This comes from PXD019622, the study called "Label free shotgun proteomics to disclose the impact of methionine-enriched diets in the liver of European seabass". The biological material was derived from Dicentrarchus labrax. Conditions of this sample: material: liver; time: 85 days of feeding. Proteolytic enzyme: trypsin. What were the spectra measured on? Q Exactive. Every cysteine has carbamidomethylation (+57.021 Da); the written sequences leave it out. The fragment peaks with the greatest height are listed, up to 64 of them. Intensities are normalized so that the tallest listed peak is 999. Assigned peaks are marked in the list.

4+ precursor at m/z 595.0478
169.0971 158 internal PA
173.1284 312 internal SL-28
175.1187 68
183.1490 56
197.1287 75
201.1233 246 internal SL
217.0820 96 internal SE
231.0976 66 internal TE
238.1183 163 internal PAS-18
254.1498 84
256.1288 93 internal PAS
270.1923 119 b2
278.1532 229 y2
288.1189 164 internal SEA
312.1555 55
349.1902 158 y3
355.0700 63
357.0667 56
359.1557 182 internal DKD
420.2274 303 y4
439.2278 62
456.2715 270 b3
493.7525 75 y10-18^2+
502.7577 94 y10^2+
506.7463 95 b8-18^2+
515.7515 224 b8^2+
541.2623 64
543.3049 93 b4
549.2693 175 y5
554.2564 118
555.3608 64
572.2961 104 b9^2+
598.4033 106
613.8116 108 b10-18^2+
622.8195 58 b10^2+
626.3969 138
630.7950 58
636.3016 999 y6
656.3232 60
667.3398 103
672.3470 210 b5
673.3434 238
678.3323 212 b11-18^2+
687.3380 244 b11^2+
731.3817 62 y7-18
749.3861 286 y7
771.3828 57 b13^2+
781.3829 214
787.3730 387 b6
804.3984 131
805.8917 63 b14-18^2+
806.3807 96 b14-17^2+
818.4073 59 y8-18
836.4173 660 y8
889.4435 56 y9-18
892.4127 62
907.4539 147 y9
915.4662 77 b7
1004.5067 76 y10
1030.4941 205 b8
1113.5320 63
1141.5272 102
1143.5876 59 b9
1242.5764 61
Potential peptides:
  RIWSEDKDITEPASLSEAAMK (confidence 0.99)
Mass error: -0.4 ppm
Share of listed intensity explained: 78%
Cleavages seen: 18 of 20
Residues whose order the peaks leave open: R1-I2, M20-K21